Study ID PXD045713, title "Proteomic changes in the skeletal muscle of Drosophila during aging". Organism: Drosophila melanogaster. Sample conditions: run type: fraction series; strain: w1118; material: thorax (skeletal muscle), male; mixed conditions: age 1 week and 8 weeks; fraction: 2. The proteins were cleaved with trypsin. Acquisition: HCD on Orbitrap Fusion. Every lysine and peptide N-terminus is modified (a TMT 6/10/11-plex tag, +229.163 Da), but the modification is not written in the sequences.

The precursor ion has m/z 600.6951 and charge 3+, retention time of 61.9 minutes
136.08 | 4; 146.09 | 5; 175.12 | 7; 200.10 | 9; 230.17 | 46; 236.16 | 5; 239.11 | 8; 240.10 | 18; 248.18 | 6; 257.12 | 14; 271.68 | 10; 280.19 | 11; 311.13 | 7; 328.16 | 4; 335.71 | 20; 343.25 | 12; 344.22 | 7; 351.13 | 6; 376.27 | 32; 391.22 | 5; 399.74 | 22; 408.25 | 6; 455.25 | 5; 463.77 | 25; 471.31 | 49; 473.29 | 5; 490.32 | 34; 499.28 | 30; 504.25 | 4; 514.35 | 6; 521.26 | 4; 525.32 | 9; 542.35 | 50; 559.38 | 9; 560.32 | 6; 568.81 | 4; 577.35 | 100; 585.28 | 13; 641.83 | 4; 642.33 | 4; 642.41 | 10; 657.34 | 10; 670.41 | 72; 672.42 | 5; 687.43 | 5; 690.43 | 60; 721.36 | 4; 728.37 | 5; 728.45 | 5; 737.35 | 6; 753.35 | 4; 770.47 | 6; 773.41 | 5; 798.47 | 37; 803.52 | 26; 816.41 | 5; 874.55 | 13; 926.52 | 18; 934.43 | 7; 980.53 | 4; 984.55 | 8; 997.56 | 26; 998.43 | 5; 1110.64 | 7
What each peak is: y1 +K = 376.27, y2 +N = 490.32, y3 +S = 577.35, y4 +L = 690.43, y5 +L = 803.52, y6 +A = 874.55, b1 +L = 343.25, b2 +Q = 471.31, b3 +A = 542.35, b4 +Q = 670.41, b5 +Q = 798.47, b6 +Q = 926.52, b7 +A = 997.56, b8 +L = 1110.64, y2-17 = 473.29, y3-17 = 560.32, y4-18 = 672.42, b3-17 = 525.32, b7-17 = 980.53, a3 = 514.35, a4 = 642.41, a5 = 770.47, QA internal = 200.10, QQ internal = 257.12, QAQ internal = 328.16, cleaved tag = 230.17
Call: LQAQQQALLSNK
Reliability: 99%
PTMs: only the fixed ones; Monoisotopic mass: 1799.0671 Da; Precursor mass error: -2.0 ppm; Matched intensity: 68%; Protein match: Solute carrier family 25 protein Shawn (Shawn, Q9VWG0); Position in protein: 67-78; Protein's organism: Drosophila melanogaster; Observed mass: 1799.063 Da; Residues whose order the peaks leave open: none